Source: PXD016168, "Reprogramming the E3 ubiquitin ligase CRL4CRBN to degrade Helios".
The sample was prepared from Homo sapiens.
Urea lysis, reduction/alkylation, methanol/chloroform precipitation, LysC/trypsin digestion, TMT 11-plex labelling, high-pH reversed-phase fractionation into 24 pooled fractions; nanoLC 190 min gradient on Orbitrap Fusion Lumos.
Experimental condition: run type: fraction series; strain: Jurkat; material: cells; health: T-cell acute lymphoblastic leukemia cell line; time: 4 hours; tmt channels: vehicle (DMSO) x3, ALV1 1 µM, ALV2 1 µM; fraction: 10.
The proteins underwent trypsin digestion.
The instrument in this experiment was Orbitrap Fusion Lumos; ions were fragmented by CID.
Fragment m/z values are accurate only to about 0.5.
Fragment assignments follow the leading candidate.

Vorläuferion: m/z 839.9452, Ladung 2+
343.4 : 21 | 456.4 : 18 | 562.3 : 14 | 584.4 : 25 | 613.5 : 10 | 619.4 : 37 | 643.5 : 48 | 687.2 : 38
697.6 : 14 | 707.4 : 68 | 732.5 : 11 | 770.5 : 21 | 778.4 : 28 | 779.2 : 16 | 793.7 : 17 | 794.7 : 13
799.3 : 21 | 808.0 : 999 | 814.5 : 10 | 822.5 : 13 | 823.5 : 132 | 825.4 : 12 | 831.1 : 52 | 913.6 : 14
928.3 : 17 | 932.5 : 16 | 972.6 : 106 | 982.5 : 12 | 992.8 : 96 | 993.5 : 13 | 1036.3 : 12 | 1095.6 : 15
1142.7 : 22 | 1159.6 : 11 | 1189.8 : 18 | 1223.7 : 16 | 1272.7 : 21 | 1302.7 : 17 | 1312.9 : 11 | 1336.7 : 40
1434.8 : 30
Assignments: 707.4 = y7, 1336.7 = y12, 343.4 = b1 +(+229.16)-I, 456.4 = b2 +I, 584.4 = b3 +Q, 697.6 = b4 +L, 972.6 = b6 +C(+57.02)D, 1142.7 = b8 +GI, 1272.7 = b9-17, 831.1 = precursor-18^2+
Possible peptides: {"(+229.16)-IIQLC(+57.02)DGIM(+15.99)ASGR": 0.99}
Theoretical neutral mass: 1677.8745 Da; Mass error: +0.8 ppm; Bond coverage: 6 of 12; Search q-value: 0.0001; From protein: Huntingtin (HTT, P42858); Location: 1520-1532; Precursor neutral mass: 1677.876 Da; Stretches of unproven order: C5-D6, G7-I8, M9-R13